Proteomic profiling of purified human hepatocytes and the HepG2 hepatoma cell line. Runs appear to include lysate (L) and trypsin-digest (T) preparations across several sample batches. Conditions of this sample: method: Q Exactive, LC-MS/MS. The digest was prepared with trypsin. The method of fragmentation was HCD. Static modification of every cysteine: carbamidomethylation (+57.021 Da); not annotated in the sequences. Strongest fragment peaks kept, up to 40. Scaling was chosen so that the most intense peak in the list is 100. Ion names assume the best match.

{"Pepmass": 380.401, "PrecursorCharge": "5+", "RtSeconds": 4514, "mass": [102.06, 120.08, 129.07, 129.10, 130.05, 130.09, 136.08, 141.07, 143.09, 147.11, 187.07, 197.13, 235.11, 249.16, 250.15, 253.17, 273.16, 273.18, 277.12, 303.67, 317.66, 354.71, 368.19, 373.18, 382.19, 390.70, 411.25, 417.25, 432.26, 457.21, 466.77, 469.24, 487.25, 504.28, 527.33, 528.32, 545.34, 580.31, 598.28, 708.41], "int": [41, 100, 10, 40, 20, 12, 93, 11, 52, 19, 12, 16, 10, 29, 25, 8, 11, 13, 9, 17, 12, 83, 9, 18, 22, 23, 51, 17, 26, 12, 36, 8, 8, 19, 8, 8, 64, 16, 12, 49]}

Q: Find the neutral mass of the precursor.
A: The neutral mass is 1896.969 Da, from (m/z − 1.00728) × 5.

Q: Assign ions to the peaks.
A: 120.08 (imm F), 136.08 (imm Y), 354.71 (y5++), 545.34 (y4), 411.25 (y6++), 708.41 (y5), 102.06 (imm E), 129.10 (b2++), 466.77 (y7-H2O++), 432.26 (y3), 382.19 (b6++), 504.28 (y8++), 147.11 (y1), 373.18 (b6-H2O++), 273.18 (y4++), 317.66 (b5++), 187.07 (int(GE)), 130.09 (y1-NH3), 277.12 (int(FE)), 527.33 (y4-H2O), 487.25 (b4), 469.24 (b4-H2O), 528.32 (y4-NH3)

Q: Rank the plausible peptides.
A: KKN[+0.9840]DFEQGELYLREK
Conf.: confident

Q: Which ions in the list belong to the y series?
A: y1, y3, y4, y5, y6 and y8.

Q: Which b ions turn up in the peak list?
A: b2, b4, b5 and b6.

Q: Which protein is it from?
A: Serine beta-lactamase-like protein LACTB, mitochondrial (LACTB, P83111), residues 283 to 297.

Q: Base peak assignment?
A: It is imm F at m/z 120.08: the immonium ion of phenylalanine.